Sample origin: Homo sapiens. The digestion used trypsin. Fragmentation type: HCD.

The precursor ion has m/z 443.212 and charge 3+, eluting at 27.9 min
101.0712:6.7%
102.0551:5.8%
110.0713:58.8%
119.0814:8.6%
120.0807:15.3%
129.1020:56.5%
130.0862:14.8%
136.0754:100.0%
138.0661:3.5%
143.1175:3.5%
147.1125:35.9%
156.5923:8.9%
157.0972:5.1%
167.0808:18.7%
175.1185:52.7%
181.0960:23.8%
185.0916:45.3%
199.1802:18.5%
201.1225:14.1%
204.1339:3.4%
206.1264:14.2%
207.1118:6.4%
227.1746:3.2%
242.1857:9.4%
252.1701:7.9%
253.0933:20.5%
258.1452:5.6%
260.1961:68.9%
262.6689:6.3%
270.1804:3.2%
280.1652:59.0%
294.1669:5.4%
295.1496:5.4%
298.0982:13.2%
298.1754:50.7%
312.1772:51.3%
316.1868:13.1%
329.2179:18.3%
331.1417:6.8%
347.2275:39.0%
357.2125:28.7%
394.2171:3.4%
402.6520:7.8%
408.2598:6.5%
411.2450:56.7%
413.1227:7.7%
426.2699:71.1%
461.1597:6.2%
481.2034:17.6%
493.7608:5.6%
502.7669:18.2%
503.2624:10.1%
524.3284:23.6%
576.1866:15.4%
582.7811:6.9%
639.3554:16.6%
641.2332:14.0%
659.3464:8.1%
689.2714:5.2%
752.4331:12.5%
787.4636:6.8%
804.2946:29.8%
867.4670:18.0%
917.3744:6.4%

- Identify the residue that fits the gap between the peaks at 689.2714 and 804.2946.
  Difference 115.0232, in line with aspartate (D) (residue mass 115.0269).

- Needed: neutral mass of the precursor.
  Using (m/z − 1.00728) × 3, the mass is 1326.614 Da.

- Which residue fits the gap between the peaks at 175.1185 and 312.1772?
  That is a gap of 137.0587, so it matches histidine (H) (residue mass 137.0589).

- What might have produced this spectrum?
  YC(cam)HDLDIVHR, very strong

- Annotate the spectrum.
    136.0754 imm Y
  110.0713 imm H
  411.2450 y3
  175.1185 y1
  312.1772 y2
  804.2946 b6
  524.3284 y4
  253.0933 HD internal
  502.7669 y8++
  867.4670 y7
  481.2034 HDLD internal
  639.3554 y5
  576.1866 b4
  206.1264 y3++
  298.0982 C(cam)H internal
  752.4331 y6
  156.5923 y2++
  402.6520 b6++
  413.1227 C(cam)HD internal
  582.7811 y9++
  917.3744 b7
  262.6689 y4++
  461.1597 b3
  493.7608 y8-H2O++
  295.1496 y2-NH3
  294.1669 y2-H2O
  689.2714 b5
  394.2171 y3-NH3

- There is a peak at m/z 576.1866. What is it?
  The peak at m/z 576.1866 is the ion b4, which here means the first 4 residues (YCHD), charge 1+.

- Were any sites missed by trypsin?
  There are none.

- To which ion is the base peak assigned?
  m/z 136.0754: imm Y, the immonium ion of tyrosine.